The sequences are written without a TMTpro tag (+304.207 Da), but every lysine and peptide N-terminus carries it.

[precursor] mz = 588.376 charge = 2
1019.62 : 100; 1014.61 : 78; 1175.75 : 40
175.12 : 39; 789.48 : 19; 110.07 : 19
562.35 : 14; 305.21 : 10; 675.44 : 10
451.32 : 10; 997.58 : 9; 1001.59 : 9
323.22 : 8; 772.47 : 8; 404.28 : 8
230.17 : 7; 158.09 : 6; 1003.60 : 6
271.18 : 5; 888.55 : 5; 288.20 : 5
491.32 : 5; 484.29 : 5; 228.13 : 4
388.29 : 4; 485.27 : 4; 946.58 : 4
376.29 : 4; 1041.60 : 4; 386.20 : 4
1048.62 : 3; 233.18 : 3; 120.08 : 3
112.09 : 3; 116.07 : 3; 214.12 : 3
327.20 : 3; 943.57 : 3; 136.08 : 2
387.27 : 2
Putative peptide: VSALNVLR
Certainty: high, 99%
Modifications: only the fixed ones; Explained intensity: 40%; Bond coverage: 7 of 7; From protein: Electrogenic aspartate/glutamate antiporter SLC25A12, mitochondrial (SLC25A12, O75746); Taxon: Homo sapiens; Residues whose order the peaks leave open: none
Assigned peaks: 175.12: y(1); 288.20: y(2); 387.27: y(3); 772.47: y(7); 404.28: b(1); 491.32: b(2); 562.35: b(3); 675.44: b(4); 789.48: b(5); 888.55: b(6); 158.09: y(1)-NH3; 271.18: y(2)-NH3; 484.29: y(4)-NH3; 376.29: a(1); 1175.75: precursor; 327.20: internal-LNV; 386.20: internal-SALN; 112.09: Imm-R-NH3; 305.21: cleaved tag

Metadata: Taxon: Homo sapiens. Cleavage enzyme: trypsin. Note that the instrument was Q Exactive HF-X. Note that fragments of known charge are reported as if singly charged.